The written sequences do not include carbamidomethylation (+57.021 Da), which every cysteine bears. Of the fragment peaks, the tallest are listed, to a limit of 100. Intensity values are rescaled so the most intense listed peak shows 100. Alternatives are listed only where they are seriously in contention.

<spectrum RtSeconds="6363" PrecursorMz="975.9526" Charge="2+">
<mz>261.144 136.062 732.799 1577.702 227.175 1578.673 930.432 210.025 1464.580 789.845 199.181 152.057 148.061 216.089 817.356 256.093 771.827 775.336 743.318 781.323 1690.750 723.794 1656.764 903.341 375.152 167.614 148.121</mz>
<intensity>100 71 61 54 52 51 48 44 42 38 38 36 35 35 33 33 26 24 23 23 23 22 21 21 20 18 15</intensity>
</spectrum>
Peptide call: DTGTGDTLCGEKNDIILE, 0.90
Molecular formula: C79H131N21O34S
Calculated monoisotopic mass: 1949.8888 Da
Precursor mass error: +0.9 ppm
Cleavage: one end was not made by the enzyme
Peaks accounted for:
- y1, 148.061
- y2, 261.144
- b4, 375.152
- b14, 1464.580
- b14 2+, 732.799
- b16, 1690.750
- b3-H2O, 256.093
- b8-H2O, 743.318
- b14-H2O 2+, 723.794
- internal-II-CO, 199.181
- internal-II, 227.175

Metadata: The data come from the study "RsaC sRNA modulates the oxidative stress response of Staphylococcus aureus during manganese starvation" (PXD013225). Sample source (organism): Staphylococcus aureus. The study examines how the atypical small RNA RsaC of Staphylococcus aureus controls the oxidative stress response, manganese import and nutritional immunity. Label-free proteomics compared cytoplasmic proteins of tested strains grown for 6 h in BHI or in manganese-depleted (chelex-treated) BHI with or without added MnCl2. Conditions of this sample: material: cytoplasmic proteins; method: label-free nanoLC-MS/MS. Cleaved with trypsin.